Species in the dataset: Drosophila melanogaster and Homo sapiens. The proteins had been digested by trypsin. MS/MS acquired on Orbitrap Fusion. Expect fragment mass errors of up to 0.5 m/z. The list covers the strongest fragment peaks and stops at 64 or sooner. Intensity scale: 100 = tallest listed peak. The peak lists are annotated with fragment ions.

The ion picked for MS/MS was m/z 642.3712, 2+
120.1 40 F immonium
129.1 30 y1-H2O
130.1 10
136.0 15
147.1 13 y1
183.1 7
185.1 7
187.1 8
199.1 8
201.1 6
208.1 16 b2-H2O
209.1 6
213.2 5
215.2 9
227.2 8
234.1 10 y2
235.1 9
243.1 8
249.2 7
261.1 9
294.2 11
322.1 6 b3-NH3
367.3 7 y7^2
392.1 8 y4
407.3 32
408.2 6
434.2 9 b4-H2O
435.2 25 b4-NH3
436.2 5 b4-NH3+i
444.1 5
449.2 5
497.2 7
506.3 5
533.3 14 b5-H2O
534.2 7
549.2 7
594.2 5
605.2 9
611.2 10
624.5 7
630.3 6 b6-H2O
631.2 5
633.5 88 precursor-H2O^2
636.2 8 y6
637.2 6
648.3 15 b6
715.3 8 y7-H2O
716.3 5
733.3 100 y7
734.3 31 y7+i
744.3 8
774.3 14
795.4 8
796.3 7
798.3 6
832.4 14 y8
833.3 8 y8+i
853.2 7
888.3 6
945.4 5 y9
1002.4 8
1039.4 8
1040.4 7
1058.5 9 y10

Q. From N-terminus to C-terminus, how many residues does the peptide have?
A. Its length is 12 residues.

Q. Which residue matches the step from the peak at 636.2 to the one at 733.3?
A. A residue mass of 97.1, that of proline (P), matches the observed gap of 97.1.

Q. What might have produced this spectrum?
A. QPLLVPPFSASK
How sure: 99%

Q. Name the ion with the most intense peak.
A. The ion observed at m/z 733.3 is y7. It represents the last 7 residues (PPFSASK), charge 1+.

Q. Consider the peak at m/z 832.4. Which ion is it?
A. For m/z 832.4, the assignment is y8: the last 8 residues (VPPFSASK), charge 1+.

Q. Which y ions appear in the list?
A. y1, y2, y4, y6, y7, y8, y9 and y10.